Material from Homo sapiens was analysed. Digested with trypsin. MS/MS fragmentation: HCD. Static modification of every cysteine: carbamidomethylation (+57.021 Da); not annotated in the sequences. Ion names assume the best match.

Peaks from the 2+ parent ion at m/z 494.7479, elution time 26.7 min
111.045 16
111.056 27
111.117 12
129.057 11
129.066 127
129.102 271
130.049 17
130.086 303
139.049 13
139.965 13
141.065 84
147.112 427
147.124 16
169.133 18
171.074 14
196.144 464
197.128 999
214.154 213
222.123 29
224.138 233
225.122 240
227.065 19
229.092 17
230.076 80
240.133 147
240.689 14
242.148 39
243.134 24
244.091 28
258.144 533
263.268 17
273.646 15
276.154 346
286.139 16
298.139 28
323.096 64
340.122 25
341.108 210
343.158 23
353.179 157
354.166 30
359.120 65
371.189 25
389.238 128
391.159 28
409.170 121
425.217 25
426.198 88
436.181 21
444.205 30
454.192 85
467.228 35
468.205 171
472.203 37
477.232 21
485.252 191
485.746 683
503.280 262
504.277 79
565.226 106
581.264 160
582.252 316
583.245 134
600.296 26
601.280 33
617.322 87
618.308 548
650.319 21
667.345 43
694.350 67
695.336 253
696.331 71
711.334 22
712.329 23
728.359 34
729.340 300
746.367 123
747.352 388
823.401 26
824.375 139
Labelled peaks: 147.112 y_1 +K, 276.154 y_2 +E, 389.238 y_3 +I, 503.280 y_4 +N, 618.308 y_5 +N[+0.9840], 747.352 y_6 +E, 242.148 b_2 +QL, 371.189 b_3 +E, 129.102 y_1-H2O, 130.086 y_1-NH3, 258.144 y_2-H2O, 600.296 y_5-H2O, 601.280 y_5-NH3, 729.340 y_6-H2O, 224.138 b_2-H2O, 225.122 b_2-NH3, 353.179 b_3-H2O, 354.166 b_3-NH3, 468.205 b_4-H2O, 582.252 b_5-H2O, 695.336 b_6-H2O, 824.375 b_7-H2O, 214.154 a_2, 485.746 parent-H2O 2+, 230.076 int(N[+0.9840]N), 243.134 int(LE), 341.108 int(EN[+0.9840]N-H2O), 343.158 int(N[+0.9840]NI), 359.120 int(EN[+0.9840]N), 472.203 int(LEN[+0.9840]N)
Interpretation: QLEN[+0.9840]NIEK [0.90]; QLENN[+0.9840]IEK [0.05]
Same sequence; the site is what is uncertain.
Share of listed intensity explained: 63% | Source protein: Coiled-coil domain-containing protein 183 (CCDC183, Q5T5S1) | Location: 150-157 | Order not fixed by the main ion series: Q1-L2